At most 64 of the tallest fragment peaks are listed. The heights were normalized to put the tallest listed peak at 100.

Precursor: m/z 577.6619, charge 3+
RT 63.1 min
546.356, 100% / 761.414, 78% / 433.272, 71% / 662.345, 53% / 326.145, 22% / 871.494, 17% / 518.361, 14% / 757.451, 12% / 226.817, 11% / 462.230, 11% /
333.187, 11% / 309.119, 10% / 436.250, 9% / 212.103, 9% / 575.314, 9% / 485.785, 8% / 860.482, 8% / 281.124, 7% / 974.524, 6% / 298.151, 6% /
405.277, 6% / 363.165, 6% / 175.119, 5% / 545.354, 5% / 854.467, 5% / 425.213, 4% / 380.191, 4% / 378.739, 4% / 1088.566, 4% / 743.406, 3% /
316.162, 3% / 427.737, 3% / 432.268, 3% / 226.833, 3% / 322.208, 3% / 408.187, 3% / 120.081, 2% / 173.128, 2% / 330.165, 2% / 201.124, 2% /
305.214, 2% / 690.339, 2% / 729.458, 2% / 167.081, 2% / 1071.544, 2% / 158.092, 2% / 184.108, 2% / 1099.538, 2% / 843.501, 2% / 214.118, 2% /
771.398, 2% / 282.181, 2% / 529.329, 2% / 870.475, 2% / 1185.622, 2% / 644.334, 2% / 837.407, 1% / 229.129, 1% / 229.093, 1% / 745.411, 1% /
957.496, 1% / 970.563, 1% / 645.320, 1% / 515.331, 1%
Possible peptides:
1. (tmtpro)-QIPNNVVSLESAR, probability 99%
PTMs: a TMTpro tag on the N-terminus; Calculated mass: 1729.9647 Da; Precursor mass error: -0.5 ppm; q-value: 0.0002; Residues whose order the peaks leave open: S11-A12
Peak assignments: 158.092 (y1-NH3+), 173.128 (internal SL-CO), 175.119 (y1+), 184.108 (internal PN-CO), 201.124 (internal SL), 212.103 (internal PN), 214.118 (internal NV), 229.093 (internal NN), 229.129 (y2-NH3+), 305.214 (tag ion), 316.162 (y3-NH3+), 326.145 (internal PNN), 330.165 (internal SLE), 333.187 (y3+), 405.277 (a1+), 425.213 (internal PNNV), 433.272 (b1+), 462.230 (y4+), 518.361 (a2+), 529.329 (b2-NH3+), 546.356 (b2+), 575.314 (y5+), 644.334 (y6-H2O+), 645.320 (y6-NH3+), 662.345 (y6+), 729.458 (a4+), 743.406 (y7-H2O+), 757.451 (b4+), 761.414 (y7+), 843.501 (a5+), 854.467 (b5-NH3+), 860.482 (y8+), 871.494 (b5+), 957.496 (y9-NH3+), 970.563 (b6+), 974.524 (y9+), 1071.544 (y10-NH3+), 1088.566 (y10+), 1185.622 (y11+)

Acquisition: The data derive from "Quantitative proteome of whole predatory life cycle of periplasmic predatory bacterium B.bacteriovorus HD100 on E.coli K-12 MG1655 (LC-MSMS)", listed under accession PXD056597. Taxonomy: Bdellovibrio bacteriovorus HD100. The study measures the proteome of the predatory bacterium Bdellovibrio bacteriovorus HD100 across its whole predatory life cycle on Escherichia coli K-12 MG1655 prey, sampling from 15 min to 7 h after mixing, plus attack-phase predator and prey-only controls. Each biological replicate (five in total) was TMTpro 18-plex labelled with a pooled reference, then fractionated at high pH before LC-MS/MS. Conditions of this sample: strain: HD100 and K-12 MG1655; material: cell pellet; genotype: wild type; medium: Ca/HEPES buffer. Protein digestion was performed with trypsin. Instrument | Orbitrap Fusion Lumos.